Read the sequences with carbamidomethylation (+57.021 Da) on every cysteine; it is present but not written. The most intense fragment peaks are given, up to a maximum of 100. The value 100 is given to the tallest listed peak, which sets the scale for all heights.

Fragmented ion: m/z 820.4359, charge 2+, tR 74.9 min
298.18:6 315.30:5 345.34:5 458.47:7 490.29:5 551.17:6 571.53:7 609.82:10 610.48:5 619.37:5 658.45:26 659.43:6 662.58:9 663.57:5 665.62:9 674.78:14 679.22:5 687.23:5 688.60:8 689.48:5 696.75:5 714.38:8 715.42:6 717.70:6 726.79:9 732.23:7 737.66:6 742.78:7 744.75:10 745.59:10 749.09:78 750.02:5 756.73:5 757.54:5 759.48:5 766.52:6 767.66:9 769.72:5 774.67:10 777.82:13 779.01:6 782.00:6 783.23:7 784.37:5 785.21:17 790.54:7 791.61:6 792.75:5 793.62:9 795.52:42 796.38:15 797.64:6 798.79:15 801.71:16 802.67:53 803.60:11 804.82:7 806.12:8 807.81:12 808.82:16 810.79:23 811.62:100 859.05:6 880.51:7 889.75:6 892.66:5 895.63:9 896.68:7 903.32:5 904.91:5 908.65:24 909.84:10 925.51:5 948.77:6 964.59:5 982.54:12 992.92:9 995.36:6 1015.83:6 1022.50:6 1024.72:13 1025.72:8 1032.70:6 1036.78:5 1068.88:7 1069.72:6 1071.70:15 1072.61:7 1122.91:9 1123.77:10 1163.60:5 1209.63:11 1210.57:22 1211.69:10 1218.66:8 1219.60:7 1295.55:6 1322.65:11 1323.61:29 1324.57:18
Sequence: EYEFYLHSLLGLR
Match probability: 0.90
Mods: none
Formula: C78H114N18O21
Calculated monoisotopic mass: 1638.8406 Da
Mass error: +10.1 ppm
Explained intensity: 29%
Cleavages seen: 8 of 12
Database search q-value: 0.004
Taxon: Mus musculus
Order taken from the database: E1-E3, G11-R13
What each peak is: {"345.34": "y3", "458.47": "y4", "571.53": "y5", "658.45": "y6", "795.52": "y7", "908.65": "y8", "1071.70": "y9", "1218.66": "y10", "609.82": "y10^2", "982.54": "b7", "665.62": "y11-18^2", "714.38": "b5-18", "811.62": "precursor-18^2", "659.43": "y6 iso1", "796.38": "y7 iso1", "909.84": "y8 iso1", "1072.61": "y9 iso1", "1219.60": "y10 iso1"}

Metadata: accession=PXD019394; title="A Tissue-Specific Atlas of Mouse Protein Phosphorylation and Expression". The sample was taken from Mus musculus. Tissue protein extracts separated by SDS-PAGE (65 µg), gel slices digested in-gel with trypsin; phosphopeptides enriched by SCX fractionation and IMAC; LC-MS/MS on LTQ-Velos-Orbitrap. Digestion: trypsin. For these spectra the fragmentation method was CID. MS2 resolution: low (0.5 m/z tolerance).